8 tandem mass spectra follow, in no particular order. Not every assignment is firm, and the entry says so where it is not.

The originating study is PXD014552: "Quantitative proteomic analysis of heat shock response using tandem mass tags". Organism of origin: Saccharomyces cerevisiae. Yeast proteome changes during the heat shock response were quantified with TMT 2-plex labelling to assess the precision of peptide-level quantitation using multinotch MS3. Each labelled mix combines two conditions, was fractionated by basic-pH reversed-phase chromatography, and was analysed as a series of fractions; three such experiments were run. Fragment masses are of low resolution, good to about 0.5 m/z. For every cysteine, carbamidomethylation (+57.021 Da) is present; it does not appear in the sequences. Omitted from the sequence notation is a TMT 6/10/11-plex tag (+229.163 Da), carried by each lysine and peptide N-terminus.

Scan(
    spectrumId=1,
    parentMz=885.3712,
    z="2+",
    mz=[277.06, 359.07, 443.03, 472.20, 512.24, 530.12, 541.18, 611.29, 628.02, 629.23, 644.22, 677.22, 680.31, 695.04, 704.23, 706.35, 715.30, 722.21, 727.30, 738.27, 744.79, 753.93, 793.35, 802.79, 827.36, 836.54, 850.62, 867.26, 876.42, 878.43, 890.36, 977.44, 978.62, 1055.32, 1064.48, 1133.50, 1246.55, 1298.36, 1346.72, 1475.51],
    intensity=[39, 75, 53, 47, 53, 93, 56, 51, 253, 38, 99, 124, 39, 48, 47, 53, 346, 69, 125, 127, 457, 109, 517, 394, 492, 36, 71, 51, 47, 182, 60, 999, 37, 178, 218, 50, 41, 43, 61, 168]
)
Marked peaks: 793.35 -> y6 | 1055.32 -> y8 +YV | 1298.36 -> y11 +GDA | 359.07 -> b1 +E | 472.20 -> b2 +L | 644.22 -> b4 +GD | 715.30 -> b5 +A | 878.43 -> b6 +Y | 977.44 -> b7 +V | 1064.48 -> b8 +S | 1475.51 -> b11 +S(ph)DE | 277.06 -> y2-H2O | 512.24 -> b3-NH3 | 1133.50 -> b9-H3PO4 | 876.42 -> parent-H2O(2+) | 978.62 -> b7+i
Ranked matches:
1. ELGDAYVSS(ph)DEEF (probable)
2. ELGDAYVS(ph)SDEEF (outside chance)
Theoretical neutral mass: 1768.7283 Da
Share of listed intensity explained: 51%
Bonds covered: 8 of 12
Organism: Saccharomyces cerevisiae

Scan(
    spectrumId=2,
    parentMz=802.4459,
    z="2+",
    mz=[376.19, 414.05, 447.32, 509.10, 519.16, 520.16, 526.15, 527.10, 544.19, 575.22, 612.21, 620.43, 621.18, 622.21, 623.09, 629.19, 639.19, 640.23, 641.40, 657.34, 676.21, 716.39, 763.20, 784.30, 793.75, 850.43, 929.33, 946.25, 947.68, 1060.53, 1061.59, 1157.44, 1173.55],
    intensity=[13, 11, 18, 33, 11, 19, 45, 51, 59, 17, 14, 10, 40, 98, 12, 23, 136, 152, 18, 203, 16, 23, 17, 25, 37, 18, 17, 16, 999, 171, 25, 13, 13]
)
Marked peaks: none made
Ranked matches: no peptide assigned

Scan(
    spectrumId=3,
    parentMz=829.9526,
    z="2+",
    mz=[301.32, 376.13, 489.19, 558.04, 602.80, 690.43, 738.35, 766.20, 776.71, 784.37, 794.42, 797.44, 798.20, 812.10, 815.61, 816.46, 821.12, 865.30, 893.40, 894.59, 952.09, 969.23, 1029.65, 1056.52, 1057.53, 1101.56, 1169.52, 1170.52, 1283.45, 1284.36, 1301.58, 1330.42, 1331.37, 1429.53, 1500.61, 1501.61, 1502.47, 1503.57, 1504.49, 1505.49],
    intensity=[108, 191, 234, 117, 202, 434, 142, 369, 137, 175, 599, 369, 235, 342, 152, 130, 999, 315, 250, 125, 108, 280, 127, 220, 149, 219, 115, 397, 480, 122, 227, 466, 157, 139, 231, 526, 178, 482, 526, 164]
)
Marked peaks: 376.13 -> y1 +K | 489.19 -> y2 +I | 969.23 -> y6 | 1056.52 -> y7 +S | 690.43 -> b4 | 1170.52 -> b8 | 1283.45 -> b9 +I | 821.12 -> parent-H2O(2+) | 1057.53 -> y7+i | 1284.36 -> b9+i
Ranked matches:
1. MNQSIS(ph)SLIK (uncertain)
2. MNQS(ph)ISSLIK (outside chance)
3. MNQSISS(ph)LIK (outside chance)
Organism: Saccharomyces cerevisiae

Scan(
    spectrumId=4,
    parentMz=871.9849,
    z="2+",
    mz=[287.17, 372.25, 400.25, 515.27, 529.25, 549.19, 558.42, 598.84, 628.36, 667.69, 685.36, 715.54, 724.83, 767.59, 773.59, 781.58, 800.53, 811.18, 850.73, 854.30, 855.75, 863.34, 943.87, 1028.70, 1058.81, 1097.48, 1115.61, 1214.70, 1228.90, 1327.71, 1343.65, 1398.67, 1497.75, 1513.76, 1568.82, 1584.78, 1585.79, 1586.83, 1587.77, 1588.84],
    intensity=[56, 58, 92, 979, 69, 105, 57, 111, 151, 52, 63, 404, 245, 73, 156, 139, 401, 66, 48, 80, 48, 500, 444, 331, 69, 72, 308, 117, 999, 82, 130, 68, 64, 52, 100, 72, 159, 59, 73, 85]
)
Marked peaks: 800.53 -> y4 | 1115.61 -> y7 +FAP | 558.42 -> y7(2+) | 1228.90 -> y8 +L | 1398.67 -> y10 +GI | 515.27 -> b3 +DGI | 628.36 -> b4 +L | 943.87 -> b7 +FAP | 400.25 -> y5-H3PO4(2+) | 1097.48 -> y7-H2O | 863.34 -> parent-H2O(2+)
Ranked matches:
1. DGILFAPTRS(ph)K (uncertain)
2. DGILFAPT(ph)RSK (uncertain)
Organism: Saccharomyces cerevisiae

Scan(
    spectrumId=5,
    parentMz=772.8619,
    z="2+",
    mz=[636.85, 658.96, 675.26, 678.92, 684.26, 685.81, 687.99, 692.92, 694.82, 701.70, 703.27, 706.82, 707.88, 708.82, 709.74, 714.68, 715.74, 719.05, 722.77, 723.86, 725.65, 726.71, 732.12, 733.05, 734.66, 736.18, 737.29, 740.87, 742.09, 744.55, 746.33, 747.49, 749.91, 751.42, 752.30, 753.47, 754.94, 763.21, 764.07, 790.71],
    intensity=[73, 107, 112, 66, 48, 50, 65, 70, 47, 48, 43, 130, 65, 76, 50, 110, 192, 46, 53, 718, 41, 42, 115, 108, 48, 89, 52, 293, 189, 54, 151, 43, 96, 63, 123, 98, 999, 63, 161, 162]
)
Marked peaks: none made
Ranked matches: none found

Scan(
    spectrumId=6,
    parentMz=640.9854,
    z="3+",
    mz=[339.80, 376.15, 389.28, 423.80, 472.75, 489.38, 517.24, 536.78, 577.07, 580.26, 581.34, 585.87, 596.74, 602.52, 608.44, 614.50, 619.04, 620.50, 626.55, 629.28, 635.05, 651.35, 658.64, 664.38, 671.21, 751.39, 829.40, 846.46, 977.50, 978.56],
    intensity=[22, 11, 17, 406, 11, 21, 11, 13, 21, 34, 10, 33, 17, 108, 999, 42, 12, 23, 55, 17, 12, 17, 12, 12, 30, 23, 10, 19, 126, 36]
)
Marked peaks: none made
Ranked matches: unidentified

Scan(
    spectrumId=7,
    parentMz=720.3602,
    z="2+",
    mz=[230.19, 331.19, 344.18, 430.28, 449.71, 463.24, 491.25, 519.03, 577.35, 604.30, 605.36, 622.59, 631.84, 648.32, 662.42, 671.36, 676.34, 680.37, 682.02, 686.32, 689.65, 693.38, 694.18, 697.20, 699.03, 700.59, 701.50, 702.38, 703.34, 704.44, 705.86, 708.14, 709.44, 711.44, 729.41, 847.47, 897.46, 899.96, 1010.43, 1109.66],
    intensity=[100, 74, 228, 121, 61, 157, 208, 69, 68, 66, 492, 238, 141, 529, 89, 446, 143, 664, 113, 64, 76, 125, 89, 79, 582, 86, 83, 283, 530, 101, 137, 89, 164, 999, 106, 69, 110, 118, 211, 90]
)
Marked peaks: 847.47 -> y6 | 1010.43 -> y7 +Y | 1109.66 -> y8 +V | 331.19 -> b1 +T | 430.28 -> b2 +V | 648.32 -> y5-H3PO4 | 676.34 -> b4-H2O | 671.36 -> parent-H3PO4(2+) | 711.44 -> parent-H2O(2+)
Ranked matches:
1. TVYTYIQS(ph)R (favoured)
2. TVYT(ph)YIQSR (outside chance)
Organism: Saccharomyces cerevisiae

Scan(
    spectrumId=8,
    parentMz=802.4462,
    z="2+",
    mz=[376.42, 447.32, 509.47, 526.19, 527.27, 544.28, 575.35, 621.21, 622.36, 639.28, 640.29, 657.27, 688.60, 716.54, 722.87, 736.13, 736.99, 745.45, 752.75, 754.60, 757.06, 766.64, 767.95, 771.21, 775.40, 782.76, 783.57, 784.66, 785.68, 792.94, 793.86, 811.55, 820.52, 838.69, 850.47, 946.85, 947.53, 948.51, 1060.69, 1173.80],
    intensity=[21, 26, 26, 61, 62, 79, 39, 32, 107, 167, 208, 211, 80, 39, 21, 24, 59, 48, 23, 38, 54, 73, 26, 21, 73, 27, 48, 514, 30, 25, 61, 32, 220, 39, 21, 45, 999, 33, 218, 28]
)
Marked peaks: 376.42 -> y1 +K | 775.40 -> y4 +AFT(ph) | 947.53 -> y6 +AT | 1060.69 -> y7 +L | 1173.80 -> y8 +I | 544.28 -> b3 +SNI | 657.27 -> b4 +L | 526.19 -> b3-H2O | 527.27 -> b3-NH3 | 639.28 -> b4-H2O | 640.29 -> b4-NH3 | 811.55 -> b6-H2O | 948.51 -> y6+i
Ranked matches:
1. SNILATAFT(ph)K (outside chance)
2. SNLLS(ph)RFTK (outside chance)
3. INSLYQS(ph)LK (outside chance)
4. SNILAT(ph)AFTK (outside chance)